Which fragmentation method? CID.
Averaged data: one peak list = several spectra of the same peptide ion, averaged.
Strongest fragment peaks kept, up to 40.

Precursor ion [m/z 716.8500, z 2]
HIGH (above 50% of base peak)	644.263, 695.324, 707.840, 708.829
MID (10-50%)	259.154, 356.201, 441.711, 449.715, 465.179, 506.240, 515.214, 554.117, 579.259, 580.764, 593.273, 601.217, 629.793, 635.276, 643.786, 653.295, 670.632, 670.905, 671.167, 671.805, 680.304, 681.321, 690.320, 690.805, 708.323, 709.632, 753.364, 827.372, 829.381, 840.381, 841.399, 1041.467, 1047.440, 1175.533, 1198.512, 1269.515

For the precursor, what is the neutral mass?
Computed: 1431.685 Da. Method: (m/z − 1.00728) × 2.

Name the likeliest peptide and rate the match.
TRPHNFSSNSGTK (confidence 99%)

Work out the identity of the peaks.
506.240 [y5], 579.259 [y11-H2O++], 593.273 [y6], 635.276 [b12-NH3++], 643.786 [b12++], 680.304 [y7], 707.840 [parent-H2O++], 708.323 [parent-NH3++], 708.829 [parent-NH3++ isotope], 753.364 [b6], 827.372 [y8], 840.381 [b7], 1041.467 [b9], 1175.533 [y11], 1269.515 [b12-NH3]

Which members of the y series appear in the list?
y5, y6, y7, y8 and y11.

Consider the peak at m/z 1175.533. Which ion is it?
Peak at m/z 1175.533, assigned y11: the last 11 residues (PHNFSSNSGTK), charge 1+.

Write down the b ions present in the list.
b6, b7, b9 and b12.